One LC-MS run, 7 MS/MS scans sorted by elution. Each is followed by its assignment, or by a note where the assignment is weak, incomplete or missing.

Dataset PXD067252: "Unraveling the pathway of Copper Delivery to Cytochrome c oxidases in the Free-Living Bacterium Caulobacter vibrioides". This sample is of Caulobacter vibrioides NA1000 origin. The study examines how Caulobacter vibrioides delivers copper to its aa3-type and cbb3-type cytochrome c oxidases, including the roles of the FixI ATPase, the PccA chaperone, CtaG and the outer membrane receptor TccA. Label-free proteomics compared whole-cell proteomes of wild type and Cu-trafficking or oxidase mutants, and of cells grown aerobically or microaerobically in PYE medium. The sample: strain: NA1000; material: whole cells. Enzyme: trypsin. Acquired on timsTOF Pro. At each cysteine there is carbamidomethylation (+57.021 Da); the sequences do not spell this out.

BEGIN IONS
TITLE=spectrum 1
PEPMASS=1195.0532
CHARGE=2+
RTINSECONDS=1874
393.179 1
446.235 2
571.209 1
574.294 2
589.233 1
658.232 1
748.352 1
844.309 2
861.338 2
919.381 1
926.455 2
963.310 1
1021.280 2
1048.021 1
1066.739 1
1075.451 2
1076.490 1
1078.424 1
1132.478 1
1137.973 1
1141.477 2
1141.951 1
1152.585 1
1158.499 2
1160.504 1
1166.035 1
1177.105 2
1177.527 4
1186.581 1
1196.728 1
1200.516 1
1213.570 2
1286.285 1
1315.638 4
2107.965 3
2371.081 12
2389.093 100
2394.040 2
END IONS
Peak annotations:
446.235: y4
571.209: b5-H2O
574.294: y5
589.233: b5
844.309: b8-NH3
861.338: b8
1075.451: b10
1158.499: b11-H2O
1213.570: y11
2389.093: precursor
Sequence: AMEQQ[Deamidated]NGTTLTPDQAVEQGVDR
Confidence: 0.35
Close rivals: AMEQ[Deamidated]QNGTTLTPDQAVEQGVDR (0.30); AMEQQN[Deamidated]GTTLTPDQAVEQGVDR (0.20)
The fragments leave the site open.
Neutral mass: 2388.092 Da

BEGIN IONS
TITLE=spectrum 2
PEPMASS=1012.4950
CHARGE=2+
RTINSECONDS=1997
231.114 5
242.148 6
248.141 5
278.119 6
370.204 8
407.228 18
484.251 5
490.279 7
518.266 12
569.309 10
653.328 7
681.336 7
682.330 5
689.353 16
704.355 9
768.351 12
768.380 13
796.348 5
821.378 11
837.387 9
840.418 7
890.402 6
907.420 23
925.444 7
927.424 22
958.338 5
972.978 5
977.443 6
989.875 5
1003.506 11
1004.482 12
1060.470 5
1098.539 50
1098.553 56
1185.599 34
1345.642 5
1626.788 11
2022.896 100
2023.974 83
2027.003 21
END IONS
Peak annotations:
242.148: b2
370.204: b3
407.228: y3
689.353: y6
821.378: b7-NH3
907.420: b8-H2O
925.444: b8
1003.506: precursor-NH3++
1004.482: b9-H2O
1098.553: y10
1185.599: y11
Sequence: LQQFYSASPPNTPANPYK at M+1
Confidence: 0.90
Cleavages seen: 6 of 17; Neutral mass: 2022.975 Da (M+1 peak)

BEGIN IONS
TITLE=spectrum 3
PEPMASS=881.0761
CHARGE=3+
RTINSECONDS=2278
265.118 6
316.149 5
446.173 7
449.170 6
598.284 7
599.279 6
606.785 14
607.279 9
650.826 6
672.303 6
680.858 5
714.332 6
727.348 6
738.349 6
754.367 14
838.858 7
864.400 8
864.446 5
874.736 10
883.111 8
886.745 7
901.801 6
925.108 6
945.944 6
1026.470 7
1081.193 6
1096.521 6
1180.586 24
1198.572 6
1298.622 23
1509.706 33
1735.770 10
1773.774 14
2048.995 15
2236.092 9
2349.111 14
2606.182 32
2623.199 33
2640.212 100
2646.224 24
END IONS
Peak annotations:
446.173: b4-H2O
598.284: b11-NH3++
599.279: y10++
606.785: b11++
672.303: b12++
754.367: y6
1096.521: y9
1298.622: y11
2048.995: y18
Sequence: QYN[Deamidated]GEGIQHLAMTTDNIYDTVEK
Confidence: 0.60
Close rivals: Q[Deamidated]YNGEGIQHLAMTTDNIYDTVEK (0.20); QYNGEGIQ[Deamidated]HLAMTTDNIYDTVEK (0.05)
The fragments leave the site open.
Neutral mass: 2640.206 Da

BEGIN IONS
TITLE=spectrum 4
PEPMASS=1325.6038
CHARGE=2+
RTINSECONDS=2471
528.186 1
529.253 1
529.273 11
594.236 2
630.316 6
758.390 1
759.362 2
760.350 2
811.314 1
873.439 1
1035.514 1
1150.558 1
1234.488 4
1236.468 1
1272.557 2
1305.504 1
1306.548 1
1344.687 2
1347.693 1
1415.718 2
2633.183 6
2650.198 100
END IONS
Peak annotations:
529.273: y4
594.236: b5
630.316: y5
758.390: y6
1234.488: b10
1305.504: b11
1344.687: y11
1415.718: y12
Sequence: YDDTVDTYNFAPVNYIQTPQER at M+1
Confidence: 0.85
Cleavages seen: 6 of 21; Neutral mass: 2649.193 Da (M+1 peak)

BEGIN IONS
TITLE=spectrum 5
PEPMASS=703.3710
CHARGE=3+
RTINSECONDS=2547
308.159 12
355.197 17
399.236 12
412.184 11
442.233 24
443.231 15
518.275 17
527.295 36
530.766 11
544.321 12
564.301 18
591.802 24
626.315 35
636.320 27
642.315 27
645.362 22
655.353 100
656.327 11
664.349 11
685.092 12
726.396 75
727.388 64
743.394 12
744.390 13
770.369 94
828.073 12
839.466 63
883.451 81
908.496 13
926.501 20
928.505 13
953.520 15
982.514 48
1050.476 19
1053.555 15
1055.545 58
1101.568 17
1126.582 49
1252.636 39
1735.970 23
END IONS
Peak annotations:
355.197: b3
399.236: y3
442.233: b8++
518.275: b10-H2O++
527.295: y4
591.802: b11++
626.315: b12-H2O++
642.315: b6
655.353: y5
726.396: y6
727.388: b14++
770.369: b7
839.466: y7
883.451: b8
908.496: y8-H2O
926.501: y8
982.514: b9
1053.555: b10
1055.545: y9
1126.582: y10
Sequence: KPETDAQLVAESIAQQLE[Dehydrated]R
Confidence: 0.85
Mass error: +0.1 ppm; Cleavages seen: 12 of 18; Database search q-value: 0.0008; Neutral mass: 2107.091 Da

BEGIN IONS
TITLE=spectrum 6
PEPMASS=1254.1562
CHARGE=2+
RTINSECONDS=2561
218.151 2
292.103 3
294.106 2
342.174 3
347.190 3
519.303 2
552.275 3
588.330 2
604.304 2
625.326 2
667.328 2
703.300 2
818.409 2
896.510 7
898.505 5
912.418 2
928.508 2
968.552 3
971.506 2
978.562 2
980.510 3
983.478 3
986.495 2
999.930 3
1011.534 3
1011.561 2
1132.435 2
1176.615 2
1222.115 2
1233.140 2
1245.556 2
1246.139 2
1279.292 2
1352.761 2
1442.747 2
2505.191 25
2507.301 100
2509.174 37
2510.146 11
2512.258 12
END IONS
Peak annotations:
218.151: y2
347.190: y3
588.330: y6
896.510: b9
1011.534: b10
2507.301: precursor
Sequence: VGELIGEVVN[Deamidated]GLAVNGPEGNAAVEAK
Confidence: 0.50
Neutral mass: 2506.298 Da

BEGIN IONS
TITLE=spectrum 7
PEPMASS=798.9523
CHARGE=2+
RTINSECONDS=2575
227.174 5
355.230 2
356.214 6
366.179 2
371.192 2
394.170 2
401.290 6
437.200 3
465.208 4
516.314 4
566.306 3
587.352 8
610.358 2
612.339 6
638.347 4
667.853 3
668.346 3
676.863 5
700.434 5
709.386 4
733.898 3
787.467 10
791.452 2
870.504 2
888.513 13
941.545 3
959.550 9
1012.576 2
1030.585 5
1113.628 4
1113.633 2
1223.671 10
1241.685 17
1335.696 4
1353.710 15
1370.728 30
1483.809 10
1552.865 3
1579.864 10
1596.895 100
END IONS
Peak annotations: no ion series assigned
Sequence: unassigned
Neutral mass: 1595.890 Da